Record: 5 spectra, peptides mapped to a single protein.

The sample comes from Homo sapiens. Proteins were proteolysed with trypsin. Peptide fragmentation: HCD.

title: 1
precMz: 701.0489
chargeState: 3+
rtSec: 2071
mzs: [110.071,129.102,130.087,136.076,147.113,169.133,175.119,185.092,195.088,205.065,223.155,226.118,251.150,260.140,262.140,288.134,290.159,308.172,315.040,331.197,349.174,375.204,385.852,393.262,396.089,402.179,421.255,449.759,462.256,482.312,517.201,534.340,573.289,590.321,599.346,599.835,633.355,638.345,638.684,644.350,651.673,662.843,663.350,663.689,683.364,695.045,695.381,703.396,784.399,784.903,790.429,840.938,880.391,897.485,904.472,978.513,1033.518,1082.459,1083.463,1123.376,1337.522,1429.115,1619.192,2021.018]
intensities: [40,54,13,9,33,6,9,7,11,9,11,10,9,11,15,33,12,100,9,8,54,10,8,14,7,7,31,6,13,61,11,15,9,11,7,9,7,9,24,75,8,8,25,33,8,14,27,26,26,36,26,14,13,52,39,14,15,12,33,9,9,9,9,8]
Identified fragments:
110.07,Imm-H
129.10,y1-H2O
130.09,y1-NH3
136.08,Imm-Y
147.11,y1
195.09,int(GH)
223.16,int(HL-CO)
251.15,int(HL)
262.14,y2
290.16,b3-H2O
308.17,b3
349.17,y3
393.26,a4
421.26,b4
462.26,y4
534.34,b5
573.29,y5-NH3
590.32,y5
644.35,y16+++
662.84,y11++
663.35,y17+++
663.69,y17+++ 13C
695.05,prec-H2O+++
695.38,prec-NH3+++
703.40,y6
784.40,y13++
784.90,y13++ 13C
790.43,y7
840.94,y14++
897.49,y15++
904.47,y8
1033.52,y9
Candidates:
- IGHLLKDKYENSIQISDK: 0.99

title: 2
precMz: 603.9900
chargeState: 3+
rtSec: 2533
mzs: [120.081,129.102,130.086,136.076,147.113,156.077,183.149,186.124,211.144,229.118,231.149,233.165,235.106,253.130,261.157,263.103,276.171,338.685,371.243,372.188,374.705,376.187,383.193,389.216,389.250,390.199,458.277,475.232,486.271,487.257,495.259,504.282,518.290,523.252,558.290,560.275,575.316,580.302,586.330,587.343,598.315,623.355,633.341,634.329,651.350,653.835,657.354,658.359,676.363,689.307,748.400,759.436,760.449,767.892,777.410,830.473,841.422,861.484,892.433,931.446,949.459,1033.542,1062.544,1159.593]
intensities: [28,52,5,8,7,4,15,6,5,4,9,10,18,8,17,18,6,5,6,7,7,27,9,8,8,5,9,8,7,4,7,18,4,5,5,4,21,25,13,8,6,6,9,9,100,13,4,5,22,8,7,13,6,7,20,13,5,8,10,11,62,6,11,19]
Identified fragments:
120.08,Imm-F
129.10,y1-H2O
130.09,y1-NH3
147.11,y1
183.15,int(PI-CO)
186.12,b3-H2O++
211.14,int(PI)
229.12,int(LD)
235.11,int(DF-CO)
261.16,y2
263.10,int(DF)
276.17,b2
338.69,y6++
371.24,b3-H2O
372.19,y3-H2O
374.71,b6++
376.19,int(FLD)
383.19,int(PIGN[+0.9840])
390.20,y3
475.23,y9++
486.27,b4-H2O
487.26,b4-NH3
504.28,b4
518.29,y4
523.25,int(FLDF)
558.29,y5-NH3
575.32,y5
580.30,y11++
623.36,a5
633.34,b5-H2O
634.33,b5-NH3
651.35,b5
653.84,y12++
658.36,y6-H2O
676.36,y6
748.40,b6
767.89,y14++
777.41,y7
841.42,y15++
861.48,b7
892.43,y8
931.45,y9-H2O
949.46,y9
1033.54,b9
1062.54,y10
1159.59,y11
Candidates:
- KFLDFPIGN[+0.9840]TTGKENK: 0.90

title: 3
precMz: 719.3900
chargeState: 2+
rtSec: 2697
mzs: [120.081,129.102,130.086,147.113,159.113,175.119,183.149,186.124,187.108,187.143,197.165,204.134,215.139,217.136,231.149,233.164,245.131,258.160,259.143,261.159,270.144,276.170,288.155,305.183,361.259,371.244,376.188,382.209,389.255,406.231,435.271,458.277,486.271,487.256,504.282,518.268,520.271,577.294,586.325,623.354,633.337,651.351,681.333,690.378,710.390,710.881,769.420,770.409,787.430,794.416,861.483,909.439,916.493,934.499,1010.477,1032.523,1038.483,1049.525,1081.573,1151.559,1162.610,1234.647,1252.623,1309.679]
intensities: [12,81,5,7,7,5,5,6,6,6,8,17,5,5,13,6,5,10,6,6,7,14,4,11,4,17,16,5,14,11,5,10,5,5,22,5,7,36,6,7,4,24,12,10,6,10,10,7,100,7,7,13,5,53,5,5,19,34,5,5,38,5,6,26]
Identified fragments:
120.08,Imm-F
129.10,y1-H2O
130.09,y1-NH3
147.11,y1
186.12,y2-H2O
187.11,y2-NH3
204.13,y2
233.16,int(FL-CO)
245.13,int(FP)
258.16,b2-H2O
259.14,b2-NH3
261.16,int(FL)
276.17,b2
288.16,y3-NH3
305.18,y3
361.26,a3
371.24,b3-H2O
376.19,int(FLD)
382.21,int(PIGN)
389.26,b3
406.23,y4
486.27,b4-H2O
487.26,b4-NH3
504.28,b4
520.27,y5
577.29,y6
623.35,a5
633.34,b5-H2O
651.35,b5
690.38,y7
710.39,prec-H2O++
710.88,prec-NH3++
769.42,y8-H2O
770.41,y8-NH3
787.43,y8
861.48,b7
916.49,y9-H2O
934.50,y9
1049.53,y10
1162.61,y11
1234.65,b11
1309.68,y12
Candidates:
- KFLDFPIGNTTGK: 0.99

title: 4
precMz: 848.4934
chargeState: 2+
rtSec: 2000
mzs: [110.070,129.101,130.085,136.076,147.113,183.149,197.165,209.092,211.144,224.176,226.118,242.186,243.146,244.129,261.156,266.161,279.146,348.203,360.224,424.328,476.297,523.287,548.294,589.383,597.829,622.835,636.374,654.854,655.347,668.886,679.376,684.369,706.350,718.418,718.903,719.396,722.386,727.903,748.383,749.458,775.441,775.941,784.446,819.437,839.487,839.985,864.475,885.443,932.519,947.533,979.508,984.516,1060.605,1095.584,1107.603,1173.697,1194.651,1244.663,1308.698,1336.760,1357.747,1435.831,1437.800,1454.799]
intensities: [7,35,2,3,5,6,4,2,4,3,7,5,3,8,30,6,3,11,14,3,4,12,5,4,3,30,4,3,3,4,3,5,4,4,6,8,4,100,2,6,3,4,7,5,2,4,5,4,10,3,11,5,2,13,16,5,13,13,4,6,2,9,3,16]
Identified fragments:
110.07,Imm-H
129.10,y1-H2O
130.09,y1-NH3
136.08,Imm-Y
147.11,y1
183.15,int(IP-CO)
211.14,int(IP)
224.18,b2-H2O
242.19,b2
243.15,y2-H2O
244.13,y2-NH3
261.16,y2
266.16,int(HK)
348.20,int(PIH)
360.22,y3
476.30,int(PIHK)
523.29,y4
589.38,b5
622.84,y10++
636.37,y5
668.89,b11++
679.38,y11++
706.35,int(PIHKDD)
718.42,b12++
718.90,y12-H2O++
719.40,y12-NH3++
727.90,y12++
749.46,y6
775.44,b13++
775.94,b13++ 13C
784.45,y13++
839.49,prec-H2O++
839.99,prec-NH3++
864.48,y7
947.53,b8
979.51,y8
1060.61,b9
1107.60,y9
1173.70,b10
1244.66,y10
1336.76,b11
1357.75,y11
1435.83,b12
1454.80,y12
Candidates:
- KIPIHKDDLLYVNK: 0.99

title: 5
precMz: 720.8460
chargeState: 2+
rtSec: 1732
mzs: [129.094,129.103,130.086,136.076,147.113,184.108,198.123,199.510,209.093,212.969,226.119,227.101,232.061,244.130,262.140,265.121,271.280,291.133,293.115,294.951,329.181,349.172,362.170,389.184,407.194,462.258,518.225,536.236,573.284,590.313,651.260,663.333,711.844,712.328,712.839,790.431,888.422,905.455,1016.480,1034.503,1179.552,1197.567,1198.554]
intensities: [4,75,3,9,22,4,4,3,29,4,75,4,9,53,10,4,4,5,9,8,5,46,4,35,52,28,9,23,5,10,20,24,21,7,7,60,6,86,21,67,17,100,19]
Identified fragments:
129.10,y1-H2O
130.09,y1-NH3
136.08,Imm-Y
147.11,y1
226.12,b2-H2O
227.10,b2-NH3
244.13,b2
262.14,y2
293.12,int(YE)
329.18,int(SIQ)
349.17,y3
389.18,b3-H2O
407.19,b3
462.26,y4
518.23,b4-H2O
536.24,b4
573.28,y5-NH3
590.31,y5
651.26,b5
663.33,y11++
711.84,prec-H2O++
712.33,prec-NH3++
790.43,y7
888.42,y8-NH3
905.46,y8
1016.48,y9-H2O
1034.50,y9
1179.55,b10
1197.57,y10
Candidates:
- DKYEN[+0.9840]SIQISDK: 0.99

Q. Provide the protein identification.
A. Protein Wnt-16 (WNT16, Q9UBV4).

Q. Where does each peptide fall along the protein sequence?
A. KFLDFPIGNTTGK (181-193), KFLDFPIGNTTGKENK (181-196), IGHLLKDKYENSIQISDK (245-262), DKYENSIQISDK (251-262), KIPIHKDDLLYVNK (276-289).

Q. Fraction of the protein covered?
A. Sequence coverage is 13% (48 of 365 residues).